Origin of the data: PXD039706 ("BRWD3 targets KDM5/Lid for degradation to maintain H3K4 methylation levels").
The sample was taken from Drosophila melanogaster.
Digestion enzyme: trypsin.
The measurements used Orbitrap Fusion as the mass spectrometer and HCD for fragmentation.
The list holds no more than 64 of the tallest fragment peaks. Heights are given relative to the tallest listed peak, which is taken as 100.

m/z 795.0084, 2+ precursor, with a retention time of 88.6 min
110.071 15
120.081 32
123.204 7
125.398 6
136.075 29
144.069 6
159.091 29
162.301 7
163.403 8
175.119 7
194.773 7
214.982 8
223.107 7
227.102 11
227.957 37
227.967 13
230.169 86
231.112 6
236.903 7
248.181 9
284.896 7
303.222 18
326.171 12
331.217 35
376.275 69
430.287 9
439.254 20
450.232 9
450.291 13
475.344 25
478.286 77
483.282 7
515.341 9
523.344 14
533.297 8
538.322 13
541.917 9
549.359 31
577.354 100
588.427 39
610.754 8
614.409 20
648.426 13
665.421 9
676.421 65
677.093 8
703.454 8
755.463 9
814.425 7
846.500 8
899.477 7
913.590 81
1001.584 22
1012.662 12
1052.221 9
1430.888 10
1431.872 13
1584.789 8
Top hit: [TMT6plex]-TFVVPLDLVK[TMT6plex]
Probability: 0.99
Mods: a TMT 6/10/11-plex tag on the N-terminus and a TMT 6/10/11-plex tag on K10
Matched intensity: 66%
Bonds covered: 8 of 9
From protein: Phosphate carrier protein, mitochondrial (Mpcp2, Q9XZE4)
Position in protein: 78-87
Taxon: Drosophila melanogaster
Measured neutral mass: 1588.002 Da
Cleavage: one end was not made by the enzyme
Residues whose order the peaks leave open: P5-L6
Annotated peaks: 577.354: b3; 230.169: tag ion; 913.590: y6; 478.286: b2; 376.275: y1; 676.421: b4; 588.427: y3; 331.217: b1; 120.081: imm F; 549.359: a3; 475.344: y2; 1001.584: b7; 439.254: int(PLDL); 303.222: a1; 648.426: a4; 538.322: int(PLDLV); 450.291: a2; 326.171: int(PLD); 1012.662: y7; 755.463: b5-18; 703.454: y4